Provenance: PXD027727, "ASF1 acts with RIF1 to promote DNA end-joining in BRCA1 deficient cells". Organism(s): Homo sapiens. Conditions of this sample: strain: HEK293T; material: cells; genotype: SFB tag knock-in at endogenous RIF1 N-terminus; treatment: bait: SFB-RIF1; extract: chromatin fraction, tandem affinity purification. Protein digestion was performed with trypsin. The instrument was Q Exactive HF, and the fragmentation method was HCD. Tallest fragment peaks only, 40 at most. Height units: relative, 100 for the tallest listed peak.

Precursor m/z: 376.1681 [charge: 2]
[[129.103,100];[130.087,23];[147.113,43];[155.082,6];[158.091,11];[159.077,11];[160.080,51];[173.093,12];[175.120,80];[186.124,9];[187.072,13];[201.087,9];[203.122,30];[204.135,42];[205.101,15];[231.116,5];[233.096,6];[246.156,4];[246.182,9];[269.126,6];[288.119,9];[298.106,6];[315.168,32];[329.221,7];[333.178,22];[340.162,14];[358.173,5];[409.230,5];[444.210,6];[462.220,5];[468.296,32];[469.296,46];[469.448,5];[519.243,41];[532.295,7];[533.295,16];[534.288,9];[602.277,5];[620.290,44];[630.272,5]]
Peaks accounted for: y1 +K = 147.11; y2 +G = 204.14; y3 +E = 333.18; y4 +E = 462.22; y5 +G = 519.24; y6 +T = 620.29; b2 +MT = 233.10; y1-H2O = 129.10; y1-NH3 = 130.09; y2-H2O = 186.12; y3-H2O = 315.17; y4-H2O = 444.21; y6-H2O = 602.28; a2 = 205.10; TGE internal = 288.12
Best hit: MTGEEGK (high, 99%)
Modified residues: none; Elemental formula: C29H50N8O13S; Protein match: Telomere-associated protein RIF1 (RIF1, Q5UIP0); Taxon: Homo sapiens; Observed mass: 750.322 Da